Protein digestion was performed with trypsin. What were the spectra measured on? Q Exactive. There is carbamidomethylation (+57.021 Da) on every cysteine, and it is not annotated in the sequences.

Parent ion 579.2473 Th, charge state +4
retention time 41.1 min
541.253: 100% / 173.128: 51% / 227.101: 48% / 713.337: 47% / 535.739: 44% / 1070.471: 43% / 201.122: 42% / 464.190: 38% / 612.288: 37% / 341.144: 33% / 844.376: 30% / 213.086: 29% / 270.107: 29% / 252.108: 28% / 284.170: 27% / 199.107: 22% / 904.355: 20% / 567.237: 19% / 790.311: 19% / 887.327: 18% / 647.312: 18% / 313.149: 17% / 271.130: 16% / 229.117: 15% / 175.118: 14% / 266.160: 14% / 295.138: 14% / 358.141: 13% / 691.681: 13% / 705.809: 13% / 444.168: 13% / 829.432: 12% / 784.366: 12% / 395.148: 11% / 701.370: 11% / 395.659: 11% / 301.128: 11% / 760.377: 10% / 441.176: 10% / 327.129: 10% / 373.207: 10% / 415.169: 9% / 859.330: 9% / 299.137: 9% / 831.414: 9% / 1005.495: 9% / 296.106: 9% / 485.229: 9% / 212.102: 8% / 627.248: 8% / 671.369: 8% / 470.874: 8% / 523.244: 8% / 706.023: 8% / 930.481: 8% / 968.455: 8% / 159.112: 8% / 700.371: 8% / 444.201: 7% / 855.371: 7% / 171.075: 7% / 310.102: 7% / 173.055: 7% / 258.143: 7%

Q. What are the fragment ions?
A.
m/z 284.170: y2 +HK
m/z 444.201: y3 +C
m/z 541.253: y4 +P
m/z 271.130: y4 2+
m/z 612.288: y5 +A
m/z 713.337: y6 +T
m/z 844.376: y7 +M
m/z 1070.471: y9 +PE
m/z 535.739: y9 2+
m/z 705.809: y13 2+
m/z 470.874: y13 3+
m/z 327.129: b2 +YY
m/z 464.190: b3 +H
m/z 790.311: b6 +NPD
m/z 395.659: b6 2+
m/z 904.355: b7 +N
m/z 266.160: y2-H2O
m/z 523.244: y4-H2O
m/z 887.327: b7-NH3
m/z 444.168: b7-NH3 2+
m/z 299.137: a2
m/z 173.055: int N(deam)G
m/z 199.107: int PE-CO
m/z 212.102: int NP
m/z 213.086: int PD
m/z 227.101: int PE
m/z 252.108: int HN
m/z 270.107: int PN(deam)G
m/z 301.128: int YH
m/z 341.144: int PN(deam)GA
m/z 358.141: int PEM
m/z 395.148: int PCH
m/z 415.169: int YHN
m/z 567.237: int PN(deam)GAPE

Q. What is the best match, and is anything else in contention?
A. YYHNPDNPN(deam)GAPEMTAPCHK
Probability correct: 90%
Also possible: none found

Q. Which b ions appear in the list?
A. b2, b3, b6 and b7.

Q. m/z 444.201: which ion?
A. The ion observed at m/z 444.201 is y3. It represents the last 3 residues (CHK), charge 1+.

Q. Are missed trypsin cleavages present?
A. None were missed.

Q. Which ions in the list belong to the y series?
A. y2, y3, y4, y5, y6, y7, y9 and y13.